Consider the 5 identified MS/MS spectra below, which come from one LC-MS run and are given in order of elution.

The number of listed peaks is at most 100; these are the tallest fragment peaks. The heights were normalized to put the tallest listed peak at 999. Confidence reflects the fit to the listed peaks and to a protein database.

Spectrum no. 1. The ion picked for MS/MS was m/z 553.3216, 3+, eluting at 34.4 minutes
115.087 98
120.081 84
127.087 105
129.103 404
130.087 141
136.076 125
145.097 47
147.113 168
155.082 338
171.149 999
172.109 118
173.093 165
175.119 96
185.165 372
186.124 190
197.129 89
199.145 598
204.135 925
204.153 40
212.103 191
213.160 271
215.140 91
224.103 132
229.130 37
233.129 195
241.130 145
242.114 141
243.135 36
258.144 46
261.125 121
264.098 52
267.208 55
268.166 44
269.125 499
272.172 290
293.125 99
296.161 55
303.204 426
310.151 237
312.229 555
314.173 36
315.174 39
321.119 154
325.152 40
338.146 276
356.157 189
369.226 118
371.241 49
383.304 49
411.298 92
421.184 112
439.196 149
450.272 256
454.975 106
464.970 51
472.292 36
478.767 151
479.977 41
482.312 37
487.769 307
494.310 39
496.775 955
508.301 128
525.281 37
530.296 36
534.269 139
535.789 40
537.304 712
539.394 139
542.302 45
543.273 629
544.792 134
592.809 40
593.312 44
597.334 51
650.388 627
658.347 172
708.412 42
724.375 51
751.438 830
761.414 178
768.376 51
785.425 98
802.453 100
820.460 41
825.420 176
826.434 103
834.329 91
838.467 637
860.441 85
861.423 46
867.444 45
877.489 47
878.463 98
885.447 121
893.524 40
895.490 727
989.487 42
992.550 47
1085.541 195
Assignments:
m/z 147.113: y1
m/z 204.135: y2
m/z 303.204: y3
m/z 450.272: y4
m/z 537.304: y5
m/z 650.388: y6
m/z 751.438: y7
m/z 838.467: y8
m/z 895.490: y9
m/z 992.550: y10
m/z 496.775: y10 2+
m/z 525.281: y11 2+
m/z 268.166: b2
m/z 129.103: y1-H2O
m/z 130.087: y1-NH3
m/z 186.124: y2-H2O
m/z 820.460: y8-H2O
m/z 878.463: y9-NH3
m/z 487.769: y10-H2O 2+
m/z 544.792: y12-H2O 2+
m/z 212.103: internal GGP
m/z 224.103: internal PGS-H2O
m/z 242.114: internal PGS
m/z 269.125: internal GGPG
m/z 120.081: immonium F
Candidates, best first:
  (ac)-PKRKGGPGSTLSFVGK - 90%

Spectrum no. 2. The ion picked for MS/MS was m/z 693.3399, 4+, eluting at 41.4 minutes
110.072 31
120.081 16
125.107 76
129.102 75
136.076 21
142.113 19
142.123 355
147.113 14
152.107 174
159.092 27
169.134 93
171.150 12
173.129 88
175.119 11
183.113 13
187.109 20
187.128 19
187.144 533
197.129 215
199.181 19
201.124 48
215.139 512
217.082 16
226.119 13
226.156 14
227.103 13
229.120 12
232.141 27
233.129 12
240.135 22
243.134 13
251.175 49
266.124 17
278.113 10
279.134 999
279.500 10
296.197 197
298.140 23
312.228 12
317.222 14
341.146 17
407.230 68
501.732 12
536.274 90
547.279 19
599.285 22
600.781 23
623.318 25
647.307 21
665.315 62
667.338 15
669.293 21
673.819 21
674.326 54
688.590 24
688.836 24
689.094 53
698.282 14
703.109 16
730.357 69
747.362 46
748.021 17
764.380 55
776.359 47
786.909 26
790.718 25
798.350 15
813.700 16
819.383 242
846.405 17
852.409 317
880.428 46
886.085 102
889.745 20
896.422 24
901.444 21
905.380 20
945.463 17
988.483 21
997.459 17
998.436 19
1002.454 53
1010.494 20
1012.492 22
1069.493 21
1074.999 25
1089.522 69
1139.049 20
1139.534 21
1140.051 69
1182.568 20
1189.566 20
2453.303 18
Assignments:
m/z 279.134: y2
m/z 407.230: y3
m/z 536.274: y4
m/z 665.315: y5
m/z 764.380: y6
m/z 901.444: y7
m/z 988.483: y8
m/z 1089.522: y9
m/z 673.819: y11 2+
m/z 730.357: y12 2+
m/z 786.909: y13 2+
m/z 1012.492: y16 2+
m/z 747.362: y18 3+
m/z 819.383: y20 3+
m/z 852.409: y21 3+
m/z 886.085: y22 3+
m/z 215.139: b2
m/z 599.285: b10 2+
m/z 647.307: y5-H2O
m/z 600.781: y10-NH3 2+
m/z 197.129: b2-H2O
m/z 296.197: b3-H2O
m/z 187.144: a2
m/z 688.590: precursor-H2O 4+
m/z 688.836: precursor-NH3 4+
m/z 173.129: internal TV-CO
m/z 183.113: internal TV-H2O
m/z 187.109: internal VS
m/z 201.124: internal TV
m/z 217.082: internal SE
m/z 226.156: internal KP
m/z 229.120: internal VE
m/z 243.134: internal LE
m/z 266.124: internal HQ
m/z 110.072: immonium H
m/z 136.076: immonium Y
m/z 159.092: immonium W
m/z 674.326: y11 2+ M+1
Candidates, best first:
  LTVSESEHQWLLEQTSHVEEKPY via the M+1 peak - 90%

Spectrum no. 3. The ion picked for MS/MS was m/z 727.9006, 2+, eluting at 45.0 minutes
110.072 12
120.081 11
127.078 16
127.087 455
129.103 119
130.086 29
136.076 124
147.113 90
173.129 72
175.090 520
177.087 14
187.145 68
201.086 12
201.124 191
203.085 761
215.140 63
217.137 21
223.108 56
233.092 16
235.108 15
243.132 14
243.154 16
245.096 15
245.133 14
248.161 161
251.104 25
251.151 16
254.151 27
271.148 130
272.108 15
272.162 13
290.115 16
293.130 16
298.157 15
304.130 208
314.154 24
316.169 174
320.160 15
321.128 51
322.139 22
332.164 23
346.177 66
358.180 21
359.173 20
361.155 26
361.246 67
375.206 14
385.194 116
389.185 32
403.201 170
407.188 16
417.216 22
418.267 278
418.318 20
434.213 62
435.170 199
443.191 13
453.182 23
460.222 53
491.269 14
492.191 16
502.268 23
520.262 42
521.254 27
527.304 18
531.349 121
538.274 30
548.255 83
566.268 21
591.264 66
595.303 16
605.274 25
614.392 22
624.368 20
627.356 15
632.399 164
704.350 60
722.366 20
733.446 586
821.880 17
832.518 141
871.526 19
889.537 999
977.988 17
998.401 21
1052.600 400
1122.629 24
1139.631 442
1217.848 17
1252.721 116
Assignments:
m/z 147.113: y1
m/z 248.161: y2
m/z 361.246: y3
m/z 418.267: y4
m/z 531.349: y5
m/z 632.399: y6
m/z 733.446: y7
m/z 832.518: y8
m/z 889.537: y9
m/z 1052.600: y10
m/z 1139.631: y11
m/z 1252.721: y12
m/z 203.085: b2
m/z 316.169: b3
m/z 403.201: b4
m/z 566.268: b5
m/z 129.103: y1-H2O
m/z 130.086: y1-NH3
m/z 614.392: y6-H2O
m/z 871.526: y9-H2O
m/z 298.157: b3-H2O
m/z 385.194: b4-H2O
m/z 548.255: b5-H2O
m/z 605.274: b6-H2O
m/z 704.350: b7-H2O
m/z 175.090: a2
m/z 375.206: a4
m/z 538.274: a5
m/z 173.129: internal LS-CO
m/z 187.145: internal TL-CO
m/z 201.124: internal LS
m/z 215.140: internal TL
m/z 217.137: internal ML-CO
m/z 223.108: internal SY-CO
m/z 233.092: internal SY-H2O
m/z 245.133: internal ML
m/z 251.104: internal SY
m/z 254.151: internal TLG-H2O
m/z 272.162: internal TLG
m/z 314.154: internal MLS-H2O
m/z 320.160: internal YGV
m/z 332.164: internal MLS
m/z 136.076: immonium Y
Candidates, best first:
  AMLSYGVTTLGLTK - 99%

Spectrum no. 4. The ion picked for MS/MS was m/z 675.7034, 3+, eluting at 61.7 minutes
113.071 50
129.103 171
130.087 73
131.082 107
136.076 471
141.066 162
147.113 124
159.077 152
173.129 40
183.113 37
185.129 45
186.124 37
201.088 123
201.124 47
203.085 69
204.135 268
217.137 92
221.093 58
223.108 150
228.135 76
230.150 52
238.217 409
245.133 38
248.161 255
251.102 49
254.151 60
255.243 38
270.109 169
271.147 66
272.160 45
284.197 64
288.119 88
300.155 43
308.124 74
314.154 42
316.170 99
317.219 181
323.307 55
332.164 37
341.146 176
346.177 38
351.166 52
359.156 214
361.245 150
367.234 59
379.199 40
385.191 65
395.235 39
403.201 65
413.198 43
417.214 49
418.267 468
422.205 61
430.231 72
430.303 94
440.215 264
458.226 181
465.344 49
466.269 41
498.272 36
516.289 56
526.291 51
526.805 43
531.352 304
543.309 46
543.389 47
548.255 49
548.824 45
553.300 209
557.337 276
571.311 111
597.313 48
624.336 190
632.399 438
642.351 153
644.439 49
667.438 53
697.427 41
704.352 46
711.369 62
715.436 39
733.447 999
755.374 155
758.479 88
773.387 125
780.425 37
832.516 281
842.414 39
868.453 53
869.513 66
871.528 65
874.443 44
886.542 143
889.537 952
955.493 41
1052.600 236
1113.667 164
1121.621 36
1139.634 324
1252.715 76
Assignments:
m/z 147.113: y1
m/z 248.161: y2
m/z 361.245: y3
m/z 418.267: y4
m/z 531.352: y5
m/z 632.399: y6
m/z 733.447: y7
m/z 832.516: y8
m/z 889.537: y9
m/z 1052.600: y10
m/z 526.805: y10 2+
m/z 1139.634: y11
m/z 1252.715: y12
m/z 159.077: b2
m/z 288.119: b3
m/z 359.156: b4
m/z 458.226: b5
m/z 571.311: b6
m/z 642.351: b7
m/z 773.387: b8
m/z 129.103: y1-H2O
m/z 130.087: y1-NH3
m/z 230.150: y2-H2O
m/z 201.124: y4-NH3 2+
m/z 715.436: y7-H2O
m/z 871.528: y9-H2O
m/z 1121.621: y11-H2O
m/z 141.066: b2-H2O
m/z 270.109: b3-H2O
m/z 341.146: b4-H2O
m/z 440.215: b5-H2O
m/z 553.300: b6-H2O
m/z 624.336: b7-H2O
m/z 755.374: b8-H2O
m/z 955.493: b10-H2O
m/z 131.082: a2
m/z 430.231: a5
m/z 185.129: internal LA
m/z 201.088: internal EA
m/z 203.085: internal AM
m/z 217.137: internal ML-CO
m/z 221.093: internal YG
m/z 223.108: internal SY-CO
m/z 245.133: internal ML
m/z 251.102: internal SY
m/z 254.151: internal TLG-H2O
m/z 272.160: internal TLG
m/z 284.197: internal AVL
m/z 300.155: internal EAV
m/z 308.124: internal SYG
m/z 314.154: internal MLS-H2O
m/z 316.170: internal LAM
m/z 332.164: internal MLS
m/z 403.201: internal AMLS
m/z 136.076: immonium Y
Candidates, best first:
  GTEAVLAMLSYGVTTLGLTK - 99%

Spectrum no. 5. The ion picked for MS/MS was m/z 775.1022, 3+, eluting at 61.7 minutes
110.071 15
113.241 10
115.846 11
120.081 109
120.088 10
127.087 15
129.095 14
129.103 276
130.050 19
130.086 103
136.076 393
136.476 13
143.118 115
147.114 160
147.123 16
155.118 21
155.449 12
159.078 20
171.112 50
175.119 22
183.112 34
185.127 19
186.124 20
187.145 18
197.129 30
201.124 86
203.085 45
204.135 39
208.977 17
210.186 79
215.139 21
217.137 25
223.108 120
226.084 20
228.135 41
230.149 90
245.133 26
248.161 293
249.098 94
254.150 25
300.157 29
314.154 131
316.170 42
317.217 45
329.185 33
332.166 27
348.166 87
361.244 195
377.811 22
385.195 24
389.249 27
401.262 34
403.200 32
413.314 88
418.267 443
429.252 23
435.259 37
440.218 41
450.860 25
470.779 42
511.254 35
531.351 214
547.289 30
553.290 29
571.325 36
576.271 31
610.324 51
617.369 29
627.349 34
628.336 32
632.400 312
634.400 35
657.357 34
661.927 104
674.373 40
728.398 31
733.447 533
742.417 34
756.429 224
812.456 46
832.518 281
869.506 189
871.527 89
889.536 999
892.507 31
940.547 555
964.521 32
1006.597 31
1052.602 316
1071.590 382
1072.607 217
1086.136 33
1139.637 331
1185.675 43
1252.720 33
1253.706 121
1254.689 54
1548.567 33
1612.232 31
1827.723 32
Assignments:
m/z 147.114: y1
m/z 248.161: y2
m/z 361.244: y3
m/z 418.267: y4
m/z 531.351: y5
m/z 632.400: y6
m/z 733.447: y7
m/z 832.518: y8
m/z 889.536: y9
m/z 1052.602: y10
m/z 1139.637: y11
m/z 1252.720: y12
m/z 186.124: b2
m/z 657.357: b7
m/z 329.185: b7 2+
m/z 756.429: b8
m/z 869.506: b9
m/z 435.259: b9 2+
m/z 940.547: b10
m/z 470.779: b10 2+
m/z 1071.590: b11
m/z 129.103: y1-H2O
m/z 130.086: y1-NH3
m/z 230.149: y2-H2O
m/z 201.124: y4-NH3 2+
m/z 871.527: y9-H2O
m/z 1253.706: b13-H2O
m/z 1254.689: b13-NH3
m/z 627.349: b13-H2O 2+
m/z 143.118: internal GL-CO
m/z 159.078: internal GT
m/z 171.112: internal GL
m/z 185.127: internal LA
m/z 187.145: internal TL-CO
m/z 197.129: internal TL-H2O
m/z 203.085: internal AM
m/z 215.139: internal TL
m/z 217.137: internal ML-CO
m/z 228.135: internal GLG
m/z 245.133: internal ML
m/z 300.157: internal EAV
m/z 314.154: internal MLS-H2O
m/z 316.170: internal LAM
m/z 332.166: internal MLS
m/z 403.200: internal AMLS
m/z 429.252: internal LAML
m/z 136.076: immonium Y
Candidates, best first:
  KGLGTEAVLAMLSYGVTTLGLTK - 99%

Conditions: Sampled organism(s): Homo sapiens. Acquired with HCD fragmentation.